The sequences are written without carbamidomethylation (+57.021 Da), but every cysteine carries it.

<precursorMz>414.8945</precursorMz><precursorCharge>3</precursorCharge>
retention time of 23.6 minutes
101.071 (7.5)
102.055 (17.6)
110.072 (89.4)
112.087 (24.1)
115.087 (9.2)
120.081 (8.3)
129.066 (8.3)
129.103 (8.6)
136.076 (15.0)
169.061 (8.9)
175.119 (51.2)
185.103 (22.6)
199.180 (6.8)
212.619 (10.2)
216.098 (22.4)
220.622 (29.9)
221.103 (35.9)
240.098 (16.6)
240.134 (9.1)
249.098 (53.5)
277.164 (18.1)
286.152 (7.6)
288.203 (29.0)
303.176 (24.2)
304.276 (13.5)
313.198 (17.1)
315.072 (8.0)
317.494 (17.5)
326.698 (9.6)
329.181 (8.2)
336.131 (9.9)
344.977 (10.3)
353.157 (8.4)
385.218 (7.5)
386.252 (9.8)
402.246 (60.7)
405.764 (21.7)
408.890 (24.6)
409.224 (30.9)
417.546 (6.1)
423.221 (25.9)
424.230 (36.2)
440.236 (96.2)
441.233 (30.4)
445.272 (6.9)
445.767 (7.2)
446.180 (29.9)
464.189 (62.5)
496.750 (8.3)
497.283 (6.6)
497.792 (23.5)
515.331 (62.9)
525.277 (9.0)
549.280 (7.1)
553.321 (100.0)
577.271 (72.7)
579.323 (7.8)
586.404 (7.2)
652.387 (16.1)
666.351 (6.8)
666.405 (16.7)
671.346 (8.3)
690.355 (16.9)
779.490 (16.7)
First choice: (-17.03)-QHSQLILHQR
ID confidence: 0.80
Other contenders: (-17.03)-QHSQLIIHQR, 0.15
Leucine and isoleucine cannot be told apart here.
Observed mass: 1241.662 Da
Assigned peaks, assuming the first:
175.119 → y1
303.176 → y2
440.236 → y3
220.622 → y3²⁺
553.321 → y4
277.164 → y4²⁺
666.405 → y5
779.490 → y6
497.792 → y8²⁺
249.098 → b2
336.131 → b3
464.189 → b4
577.271 → b5
690.355 → b6
286.152 → y2-NH3
445.767 → y7-NH3²⁺
446.180 → b4-H2O
221.103 → a2
549.280 → a5
408.890 → precursor-H2O³⁺
409.224 → precursor-NH3³⁺
216.098 → internal SQ
329.181 → internal SQL
353.157 → internal HSQ
101.071 → imm Q
110.072 → imm H
112.087 → imm R-NH3

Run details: The sample was prepared from Homo sapiens. Conditions of this sample: strain: U2OS; material: cells; method: Q Exactive HF. Proteins were proteolysed with trypsin. Note that fragmentation was by HCD.